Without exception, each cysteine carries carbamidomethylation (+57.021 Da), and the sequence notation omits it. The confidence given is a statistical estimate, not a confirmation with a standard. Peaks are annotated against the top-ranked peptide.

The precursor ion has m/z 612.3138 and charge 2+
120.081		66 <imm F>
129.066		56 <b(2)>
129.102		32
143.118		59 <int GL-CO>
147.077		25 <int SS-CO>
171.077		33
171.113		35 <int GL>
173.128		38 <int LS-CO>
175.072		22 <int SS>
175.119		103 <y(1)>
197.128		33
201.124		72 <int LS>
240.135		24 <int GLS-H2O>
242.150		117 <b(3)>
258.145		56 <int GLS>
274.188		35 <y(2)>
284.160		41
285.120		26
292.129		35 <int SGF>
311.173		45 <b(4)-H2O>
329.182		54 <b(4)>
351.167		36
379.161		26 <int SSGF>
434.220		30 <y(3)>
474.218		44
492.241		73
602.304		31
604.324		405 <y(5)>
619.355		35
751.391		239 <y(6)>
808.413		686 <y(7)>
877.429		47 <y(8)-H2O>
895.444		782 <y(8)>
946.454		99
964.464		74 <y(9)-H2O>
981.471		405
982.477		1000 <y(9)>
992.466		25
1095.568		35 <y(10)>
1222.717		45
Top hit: AGLSSGFIGCVR
Conf.: 99%
Competing matches: none in contention
Modifications: only the fixed ones
Elemental formula: C52H86N16O16S
Calculated monoisotopic mass: 1222.6128 Da
Error: +0.2 ppm
Intensity explained: 81%
Backbone bonds with an ion: 9 of 11
Protein: Basement membrane-specific heparan sulfate proteoglycan core protein (HSPG2, P98160)
Organism: Homo sapiens
Neutral mass: 1222.613 Da
Order not fixed by the main ion series: A1-G2, I8-G9

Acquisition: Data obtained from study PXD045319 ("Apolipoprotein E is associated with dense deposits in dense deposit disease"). Origin (species): Homo sapiens. Recorded for this sample: material: laser-microdissected glomeruli (FFPE kidney biopsy). Enzyme: trypsin.